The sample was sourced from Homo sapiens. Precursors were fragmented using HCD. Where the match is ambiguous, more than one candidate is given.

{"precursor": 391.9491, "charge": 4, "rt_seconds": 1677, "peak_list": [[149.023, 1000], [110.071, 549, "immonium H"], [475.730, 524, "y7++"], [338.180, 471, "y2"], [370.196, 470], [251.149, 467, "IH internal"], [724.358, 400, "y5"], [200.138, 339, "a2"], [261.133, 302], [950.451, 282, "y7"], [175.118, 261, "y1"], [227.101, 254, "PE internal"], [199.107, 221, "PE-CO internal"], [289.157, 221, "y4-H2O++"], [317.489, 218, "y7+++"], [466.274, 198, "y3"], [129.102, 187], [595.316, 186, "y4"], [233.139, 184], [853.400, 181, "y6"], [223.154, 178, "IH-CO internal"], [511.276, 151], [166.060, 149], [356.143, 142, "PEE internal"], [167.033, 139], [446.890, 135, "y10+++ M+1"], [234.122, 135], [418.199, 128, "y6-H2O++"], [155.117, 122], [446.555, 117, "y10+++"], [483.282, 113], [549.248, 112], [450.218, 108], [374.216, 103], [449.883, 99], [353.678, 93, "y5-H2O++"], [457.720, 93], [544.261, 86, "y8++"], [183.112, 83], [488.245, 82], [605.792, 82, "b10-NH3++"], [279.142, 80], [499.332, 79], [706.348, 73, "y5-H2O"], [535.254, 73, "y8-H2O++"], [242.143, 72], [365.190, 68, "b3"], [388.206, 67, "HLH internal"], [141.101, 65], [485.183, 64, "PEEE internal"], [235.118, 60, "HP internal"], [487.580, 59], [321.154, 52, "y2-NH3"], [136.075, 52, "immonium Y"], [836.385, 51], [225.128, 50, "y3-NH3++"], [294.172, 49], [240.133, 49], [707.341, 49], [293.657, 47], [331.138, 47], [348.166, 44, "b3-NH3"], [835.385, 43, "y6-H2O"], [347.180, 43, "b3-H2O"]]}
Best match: NIHLHPEEEKYR, 99%
Modifications: none
Molecular formula: C69H105N21O21
Monoisotopic mass: 1563.7794 Da
Mass error: -7.7 ppm
Share of listed intensity explained: 60%
Bonds covered: 10 of 11
Protein's organism: Homo sapiens
Observed mass: 1563.767 Da